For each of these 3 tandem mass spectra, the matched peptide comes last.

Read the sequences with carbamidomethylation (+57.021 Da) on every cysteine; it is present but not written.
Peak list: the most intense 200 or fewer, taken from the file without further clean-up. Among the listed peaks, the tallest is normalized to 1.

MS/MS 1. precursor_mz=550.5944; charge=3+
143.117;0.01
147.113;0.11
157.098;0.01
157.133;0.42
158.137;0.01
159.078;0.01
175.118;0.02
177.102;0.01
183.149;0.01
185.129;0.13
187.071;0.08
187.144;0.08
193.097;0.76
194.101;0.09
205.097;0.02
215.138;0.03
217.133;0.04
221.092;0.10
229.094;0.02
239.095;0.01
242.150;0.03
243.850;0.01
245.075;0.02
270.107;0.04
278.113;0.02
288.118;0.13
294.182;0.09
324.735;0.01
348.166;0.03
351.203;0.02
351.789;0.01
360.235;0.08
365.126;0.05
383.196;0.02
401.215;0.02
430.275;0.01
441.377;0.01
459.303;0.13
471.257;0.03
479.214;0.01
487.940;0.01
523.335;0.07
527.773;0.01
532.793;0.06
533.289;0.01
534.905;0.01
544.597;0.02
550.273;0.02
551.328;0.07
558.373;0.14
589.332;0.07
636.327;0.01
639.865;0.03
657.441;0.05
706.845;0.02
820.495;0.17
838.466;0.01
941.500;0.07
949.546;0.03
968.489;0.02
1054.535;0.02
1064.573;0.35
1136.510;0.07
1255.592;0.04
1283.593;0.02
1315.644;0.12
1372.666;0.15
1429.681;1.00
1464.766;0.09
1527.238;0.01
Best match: GYGGGGFSERPSFGFK
Est. probability: 99%
Molecular formula: C76H104N20O22; Error: -1.2 ppm; Matched intensity: 46%
Ions assigned: 147.113 -> y1; 294.182 -> y2; 351.203 -> y3; 838.466 -> y7; 1054.535 -> y9; 527.773 -> y9 2+; 1315.644 -> y12; 1372.666 -> y13; 1429.681 -> y14; 221.092 -> b2; 278.113 -> b3; 193.097 -> a2; 544.597 -> precursor-H2O 3+; 177.102 -> int(GF-CO); 205.097 -> int(GF); 229.094 -> int(GGGG); 194.101 -> a2 M+1

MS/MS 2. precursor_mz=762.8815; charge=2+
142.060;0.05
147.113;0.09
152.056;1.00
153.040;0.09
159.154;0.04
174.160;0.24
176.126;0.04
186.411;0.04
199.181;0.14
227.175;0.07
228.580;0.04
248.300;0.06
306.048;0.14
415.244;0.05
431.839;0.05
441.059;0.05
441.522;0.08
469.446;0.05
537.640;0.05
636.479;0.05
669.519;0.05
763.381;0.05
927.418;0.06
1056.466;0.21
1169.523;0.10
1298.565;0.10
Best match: IIEIEDELEHER
Est. probability: 90%
Molecular formula: C65H105N17O25; Error: +1.1 ppm; Matched intensity: 23%
Ions assigned: 927.418 -> y7; 1056.466 -> y8; 1169.523 -> y9; 1298.565 -> y10; 227.175 -> b2; 199.181 -> a2

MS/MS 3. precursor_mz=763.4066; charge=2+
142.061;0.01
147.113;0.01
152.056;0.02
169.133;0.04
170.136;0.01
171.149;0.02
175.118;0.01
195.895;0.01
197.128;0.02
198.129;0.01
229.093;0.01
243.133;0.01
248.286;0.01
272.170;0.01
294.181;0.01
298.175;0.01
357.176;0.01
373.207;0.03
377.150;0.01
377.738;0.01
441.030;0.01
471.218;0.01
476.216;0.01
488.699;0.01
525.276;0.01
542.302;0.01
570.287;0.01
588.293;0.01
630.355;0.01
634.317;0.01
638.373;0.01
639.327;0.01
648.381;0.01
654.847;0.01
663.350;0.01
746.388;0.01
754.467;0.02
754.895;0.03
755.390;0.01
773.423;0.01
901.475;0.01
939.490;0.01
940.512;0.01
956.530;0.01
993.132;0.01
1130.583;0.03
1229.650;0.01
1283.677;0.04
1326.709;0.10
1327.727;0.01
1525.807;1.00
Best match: LENNVSDVLNRPR
Est. probability: 90%
Molecular formula: C63H108N22O22; Error: -1.4 ppm; Matched intensity: 74%
Ions assigned: 175.118 -> y1; 272.170 -> y2; 754.467 -> y6; 377.738 -> y6 2+; 956.530 -> y8; 1283.677 -> y11; 243.133 -> b2; 357.176 -> b3; 471.218 -> b4; 570.287 -> b5; 638.373 -> y5-NH3; 939.490 -> y8-NH3; 754.895 -> precursor-NH3 2+; 1525.807 -> precursor; 755.390 -> precursor-NH3 2+ M+1

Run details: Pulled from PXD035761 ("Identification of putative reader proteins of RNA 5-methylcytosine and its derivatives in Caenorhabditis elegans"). This one is from Caenorhabditis elegans. The digesting enzyme was trypsin. Instrument = Q Exactive. Note that fragments of known charge are reported as if singly charged.